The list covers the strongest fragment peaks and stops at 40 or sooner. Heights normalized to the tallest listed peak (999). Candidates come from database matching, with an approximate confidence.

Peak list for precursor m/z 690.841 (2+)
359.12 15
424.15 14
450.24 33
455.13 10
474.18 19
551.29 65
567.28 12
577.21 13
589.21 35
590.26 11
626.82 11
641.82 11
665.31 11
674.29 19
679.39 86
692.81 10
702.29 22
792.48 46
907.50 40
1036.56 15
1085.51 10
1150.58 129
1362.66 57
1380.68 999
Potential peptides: {"ETNEFLGWSGIK": 0.45, "ETNEFIGWSGIK": 0.45}
Precursor neutral mass: 1379.667 Da
Fragment annotation for the first candidate: 474.18 (b4), 567.28 (y10-NH3²⁺), 907.50 (y8), 1036.56 (y9), 1150.58 (y10), 1380.68 (parent)

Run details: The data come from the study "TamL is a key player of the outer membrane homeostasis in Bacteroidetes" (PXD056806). organism=Flavobacterium johnsoniae. The study asks what the TamA-like lipoprotein TamL does in the Bacteroidota Flavobacterium johnsoniae, using an IPTG-controlled TamL depletion strain. Cells were grown with IPTG (TamL expressed) or without it (TamL depleted), and outer membrane fractions and outer membrane vesicles were compared by label-free proteomics, with lipidomics and pull-downs as further analyses. Recorded for this sample: medium: CYE medium. Enzymatic digestion was performed using trypsin. Spectra from timsTOF Pro.